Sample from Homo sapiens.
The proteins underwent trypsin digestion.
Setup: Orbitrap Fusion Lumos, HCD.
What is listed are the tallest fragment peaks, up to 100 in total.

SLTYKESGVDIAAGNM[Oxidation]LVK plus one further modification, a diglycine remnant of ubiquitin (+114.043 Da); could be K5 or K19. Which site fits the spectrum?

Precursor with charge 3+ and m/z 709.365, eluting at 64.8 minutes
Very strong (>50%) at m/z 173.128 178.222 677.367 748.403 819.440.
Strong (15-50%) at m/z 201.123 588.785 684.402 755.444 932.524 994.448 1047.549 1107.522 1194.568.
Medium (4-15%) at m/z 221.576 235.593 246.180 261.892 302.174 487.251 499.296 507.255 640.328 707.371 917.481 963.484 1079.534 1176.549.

K5 bears the modification, and the peptide is SLTYK[GG]ESGVDIAAGNM[Oxidation]LVK. Agreement with y6 at 677.367, y7 at 748.403 and y8 at 819.440 is found for K5 but not for K19.

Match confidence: 99%
Peak annotations: 819.440: y8 | 748.403: y7 | 173.128: a2 | 677.367: y6 | 201.123: b2 | 1194.568: b10 | 755.444: y8-CH4SO | 1047.549: y10 | 684.402: y7-CH4SO | 588.785: b10-H2O^2+ | 932.524: y9 | 507.255: internal TYK[GG] | 1079.534: b9 | 1176.549: b10-H2O | 707.371: b5 | 963.484: y17^2+ | 246.180: y2 | 302.174: b3